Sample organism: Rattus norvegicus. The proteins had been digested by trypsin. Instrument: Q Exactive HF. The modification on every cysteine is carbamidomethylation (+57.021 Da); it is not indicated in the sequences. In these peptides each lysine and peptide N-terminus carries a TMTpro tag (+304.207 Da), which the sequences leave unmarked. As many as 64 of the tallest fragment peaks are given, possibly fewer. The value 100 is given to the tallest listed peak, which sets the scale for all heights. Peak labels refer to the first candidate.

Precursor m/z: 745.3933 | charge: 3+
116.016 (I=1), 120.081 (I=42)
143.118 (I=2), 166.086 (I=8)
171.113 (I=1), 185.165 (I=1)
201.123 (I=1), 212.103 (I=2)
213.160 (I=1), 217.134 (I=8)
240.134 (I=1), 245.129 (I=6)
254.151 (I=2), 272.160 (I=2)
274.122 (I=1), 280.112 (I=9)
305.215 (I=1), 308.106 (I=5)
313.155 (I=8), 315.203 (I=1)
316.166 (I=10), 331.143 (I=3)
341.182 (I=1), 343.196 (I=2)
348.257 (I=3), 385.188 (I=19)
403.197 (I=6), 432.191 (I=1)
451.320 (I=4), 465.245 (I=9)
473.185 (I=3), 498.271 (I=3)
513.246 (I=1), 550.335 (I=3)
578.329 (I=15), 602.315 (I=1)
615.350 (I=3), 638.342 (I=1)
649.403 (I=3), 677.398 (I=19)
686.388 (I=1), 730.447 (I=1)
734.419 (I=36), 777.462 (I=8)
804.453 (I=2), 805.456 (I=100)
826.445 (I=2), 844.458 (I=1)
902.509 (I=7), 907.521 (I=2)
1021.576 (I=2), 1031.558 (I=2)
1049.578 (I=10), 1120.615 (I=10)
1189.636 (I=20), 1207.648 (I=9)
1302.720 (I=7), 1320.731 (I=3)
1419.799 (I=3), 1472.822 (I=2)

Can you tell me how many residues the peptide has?
18 residues.

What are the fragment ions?
166.086 is y1+ +F; 313.155 is y2+ +F; 473.185 is y3+ +C; 465.245 is b1+ +C; 578.329 is b2+ +L; 677.398 is b3+ +V; 734.419 is b4+ +G; 805.456 is b5+ +A; 902.509 is b6+ +P; 1049.578 is b7+ +F; 1120.615 is b8+ +A; 1207.648 is b9+ +S; 1320.731 is b10+ +L; 1419.799 is b11+ +V; 1031.558 is b7-H2O+; 1189.636 is b9-H2O+; 1302.720 is b10-H2O+; 1472.822 is b12-H2O+; 550.335 is a2+; 649.403 is a3+; 777.462 is a5+; 1021.576 is a7+; 143.118 is internal VA-CO; 171.113 is internal VA; 185.165 is internal LV-CO; 201.123 is internal SL; 213.160 is internal LV; 217.134 is internal PF-CO; 245.129 is internal PF; 254.151 is internal ASL-H2O; 272.160 is internal ASL; 274.122 is internal LC; 280.112 is internal CF-CO; 308.106 is internal CF; 316.166 is internal APF; 331.143 is internal GLC; 343.196 is internal ATGL; 403.197 is internal PFAS; 432.191 is internal TGLC; 615.350 is internal PFASLV; 120.081 is F immonium; 305.215 is tag ion

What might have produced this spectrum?
CLVGAPFASLVATGLCFF (prob. 99%)

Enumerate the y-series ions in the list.
y1, y2 and y3.

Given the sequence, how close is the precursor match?
Error -0.9 ppm vs. calculated m/z 745.3939.